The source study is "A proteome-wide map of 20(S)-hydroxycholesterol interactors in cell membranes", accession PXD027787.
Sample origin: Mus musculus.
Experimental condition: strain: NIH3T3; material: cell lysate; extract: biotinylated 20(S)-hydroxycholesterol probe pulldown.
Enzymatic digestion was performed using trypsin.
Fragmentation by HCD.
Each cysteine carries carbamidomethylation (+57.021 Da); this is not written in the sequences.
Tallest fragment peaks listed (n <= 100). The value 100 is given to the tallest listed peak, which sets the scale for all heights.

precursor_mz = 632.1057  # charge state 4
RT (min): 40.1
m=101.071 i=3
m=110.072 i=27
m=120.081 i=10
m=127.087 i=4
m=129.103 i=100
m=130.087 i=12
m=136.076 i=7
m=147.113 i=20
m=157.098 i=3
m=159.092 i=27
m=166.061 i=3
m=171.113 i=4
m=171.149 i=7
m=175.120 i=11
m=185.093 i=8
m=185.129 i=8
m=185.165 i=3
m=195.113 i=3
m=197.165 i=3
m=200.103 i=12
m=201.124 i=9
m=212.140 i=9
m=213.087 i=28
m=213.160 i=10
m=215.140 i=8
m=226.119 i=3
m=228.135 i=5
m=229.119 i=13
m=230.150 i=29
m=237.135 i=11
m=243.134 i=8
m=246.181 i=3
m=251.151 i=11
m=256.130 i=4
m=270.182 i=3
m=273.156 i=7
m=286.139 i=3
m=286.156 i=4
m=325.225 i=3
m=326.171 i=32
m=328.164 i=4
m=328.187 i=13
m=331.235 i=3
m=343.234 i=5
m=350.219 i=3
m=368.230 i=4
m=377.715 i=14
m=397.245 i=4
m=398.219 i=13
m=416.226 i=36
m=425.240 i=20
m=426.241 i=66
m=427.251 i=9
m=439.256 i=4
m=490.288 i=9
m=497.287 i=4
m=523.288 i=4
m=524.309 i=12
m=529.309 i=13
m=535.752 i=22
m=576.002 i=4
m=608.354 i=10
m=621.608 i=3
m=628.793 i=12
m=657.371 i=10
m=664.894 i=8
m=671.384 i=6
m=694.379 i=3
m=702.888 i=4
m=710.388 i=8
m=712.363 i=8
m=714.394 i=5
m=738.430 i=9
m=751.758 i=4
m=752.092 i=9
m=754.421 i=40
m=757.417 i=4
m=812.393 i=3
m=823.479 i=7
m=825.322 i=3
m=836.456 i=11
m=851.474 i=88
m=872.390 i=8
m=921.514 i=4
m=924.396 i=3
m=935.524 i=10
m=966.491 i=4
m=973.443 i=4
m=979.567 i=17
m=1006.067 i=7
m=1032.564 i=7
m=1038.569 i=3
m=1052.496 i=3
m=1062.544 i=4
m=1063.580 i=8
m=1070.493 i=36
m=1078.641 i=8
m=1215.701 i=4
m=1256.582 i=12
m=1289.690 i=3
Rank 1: none found
Measured neutral mass: 2524.394 Da